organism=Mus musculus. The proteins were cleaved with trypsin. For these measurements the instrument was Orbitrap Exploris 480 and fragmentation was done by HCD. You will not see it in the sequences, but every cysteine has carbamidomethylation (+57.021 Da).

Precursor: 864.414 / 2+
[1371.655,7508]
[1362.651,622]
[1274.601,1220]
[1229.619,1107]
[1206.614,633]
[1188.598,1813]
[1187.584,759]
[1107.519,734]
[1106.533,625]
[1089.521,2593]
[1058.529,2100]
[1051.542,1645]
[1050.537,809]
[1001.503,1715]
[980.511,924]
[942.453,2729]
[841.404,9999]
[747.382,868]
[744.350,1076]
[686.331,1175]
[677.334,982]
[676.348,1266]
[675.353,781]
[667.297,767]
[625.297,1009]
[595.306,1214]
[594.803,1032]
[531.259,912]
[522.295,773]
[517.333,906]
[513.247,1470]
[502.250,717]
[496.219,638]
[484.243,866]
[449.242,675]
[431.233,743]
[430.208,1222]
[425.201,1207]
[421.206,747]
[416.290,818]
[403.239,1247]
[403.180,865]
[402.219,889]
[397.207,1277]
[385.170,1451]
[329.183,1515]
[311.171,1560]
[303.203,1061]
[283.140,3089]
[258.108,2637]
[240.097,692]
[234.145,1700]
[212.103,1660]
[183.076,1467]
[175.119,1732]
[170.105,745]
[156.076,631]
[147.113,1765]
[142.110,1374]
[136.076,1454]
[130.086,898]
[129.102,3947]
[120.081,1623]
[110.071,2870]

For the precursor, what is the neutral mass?
Subtract 1.00728 from the m/z and multiply the result by 2: 1726.813 Da.

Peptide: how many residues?
It has 16 residues.

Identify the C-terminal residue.
It is arginine (R).

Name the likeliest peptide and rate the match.
EAGVPGQFTPPEDLDR [99%]

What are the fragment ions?
175.119 = y1, 744.350 = y6, 841.404 = y7, 942.453 = y8, 1089.521 = y9, 1274.601 = y11, 1371.655 = y12, 686.331 = y12 2+, 258.108 = b3, 183.076 = b2-H2O, 240.097 = b3-H2O, 283.140 = PGQ internal, 311.171 = GVPG internal, 425.201 = TPPE internal, 430.208 = PGQF internal, 531.259 = PGQFT internal, 667.297 = PPEDLD internal, 120.081 = immonium F